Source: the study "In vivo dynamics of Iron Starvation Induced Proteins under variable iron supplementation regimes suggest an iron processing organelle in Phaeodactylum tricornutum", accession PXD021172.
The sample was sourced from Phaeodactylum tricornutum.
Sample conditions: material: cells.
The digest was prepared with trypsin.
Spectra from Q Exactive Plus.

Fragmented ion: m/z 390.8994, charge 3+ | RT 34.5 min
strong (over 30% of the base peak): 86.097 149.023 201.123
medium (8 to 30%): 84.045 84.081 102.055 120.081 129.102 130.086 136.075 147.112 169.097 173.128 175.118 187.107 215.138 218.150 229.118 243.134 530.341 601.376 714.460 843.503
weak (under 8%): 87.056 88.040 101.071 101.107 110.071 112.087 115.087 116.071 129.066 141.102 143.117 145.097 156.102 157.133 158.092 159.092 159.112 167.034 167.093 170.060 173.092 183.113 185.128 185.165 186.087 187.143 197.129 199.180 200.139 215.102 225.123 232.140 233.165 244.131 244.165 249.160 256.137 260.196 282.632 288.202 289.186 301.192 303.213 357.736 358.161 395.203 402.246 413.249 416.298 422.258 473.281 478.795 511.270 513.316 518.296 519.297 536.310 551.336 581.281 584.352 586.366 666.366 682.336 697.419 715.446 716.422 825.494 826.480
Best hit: VDIELANIRK
Estimated confidence: 99%
Also possible: none close
PTMs: none
Mass error: -0.4 ppm
Intensity explained: 46%
Backbone bonds with an ion: 9 of 9
Protein: AP-2 complex subunit alpha (AP1alpha, B7FY75)
Taxon: Phaeodactylum tricornutum
Residues the ladder does not order: none
Ion assignments: 84.045 (E-H2O immonium) | 84.081 (K-NH3 immonium) | 86.097 (L/I immonium) | 87.056 (N immonium) | 88.040 (D immonium) | 101.107 (K immonium) | 102.055 (E immonium) | 112.087 (R-NH3 immonium) | 129.102 (y1-H2O+) | 130.086 (y1-NH3+) | 147.112 (y1+) | 187.107 (a2+) | 200.139 (y3-NH3++) | 215.102 (b2+) | 301.192 (y5++) | 303.213 (y2+) | 357.736 (y6++) | 358.161 (int DIE) | 413.249 (y7-H2O++) | 416.298 (y3+) | 422.258 (y7++) | 478.795 (y8++) | 513.316 (y4-NH3+) | 530.341 (y4+) | 536.310 (y9++) | 584.352 (y5-NH3+) | 601.376 (y5+) | 714.460 (y6+) | 825.494 (y7-H2O+) | 826.480 (y7-NH3+) | 843.503 (y7+)